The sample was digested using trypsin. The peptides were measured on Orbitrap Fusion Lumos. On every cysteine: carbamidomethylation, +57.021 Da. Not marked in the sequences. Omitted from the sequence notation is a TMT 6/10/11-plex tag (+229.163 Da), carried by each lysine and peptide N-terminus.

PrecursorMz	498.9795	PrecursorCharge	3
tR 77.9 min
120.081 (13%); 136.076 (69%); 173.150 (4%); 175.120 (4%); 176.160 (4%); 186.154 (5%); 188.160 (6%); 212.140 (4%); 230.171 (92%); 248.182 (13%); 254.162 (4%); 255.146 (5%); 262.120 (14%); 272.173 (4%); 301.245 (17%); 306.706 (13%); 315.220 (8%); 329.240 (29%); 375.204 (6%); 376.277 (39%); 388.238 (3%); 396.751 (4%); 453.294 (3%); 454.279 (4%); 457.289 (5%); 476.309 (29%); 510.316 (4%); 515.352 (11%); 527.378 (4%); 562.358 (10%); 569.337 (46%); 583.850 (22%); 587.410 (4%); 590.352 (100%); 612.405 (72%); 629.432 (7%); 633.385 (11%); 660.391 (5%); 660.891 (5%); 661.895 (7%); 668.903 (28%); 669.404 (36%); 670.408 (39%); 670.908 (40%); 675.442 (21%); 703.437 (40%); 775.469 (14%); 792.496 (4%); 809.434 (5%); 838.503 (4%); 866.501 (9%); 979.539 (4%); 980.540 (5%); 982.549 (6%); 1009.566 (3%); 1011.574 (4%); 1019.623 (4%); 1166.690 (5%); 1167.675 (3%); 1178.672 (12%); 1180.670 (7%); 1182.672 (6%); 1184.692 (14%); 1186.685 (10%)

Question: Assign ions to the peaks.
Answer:
y1 +K: 376.277
y3 +PR: 629.432
y3++: 315.220
y4 +Y: 792.496
y4++: 396.751
y5++ +L: 453.294
y6 +N: 1019.623
y6++: 510.316
y7 +F: 1166.690
y7++: 583.850
b1 +V: 329.240
b2 +F: 476.309
b3 +N: 590.352
b4 +L: 703.437
b5 +Y: 866.501
y2-NH3: 515.352
y3-NH3: 612.405
y3-NH3++: 306.706
y4-NH3: 775.469
y4-NH3++: 388.238
a1: 301.245
a3: 562.358
a4: 675.442
a5: 838.503
int. PR: 254.162
int. FN: 262.120
int. FNL: 375.204
F immonium: 120.081
Y immonium: 136.076
whole tag: 230.171

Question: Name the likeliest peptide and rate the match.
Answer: {"VFNLYPRK": "secure, 99%"}

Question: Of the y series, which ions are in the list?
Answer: y1, y3, y4, y5, y6 and y7.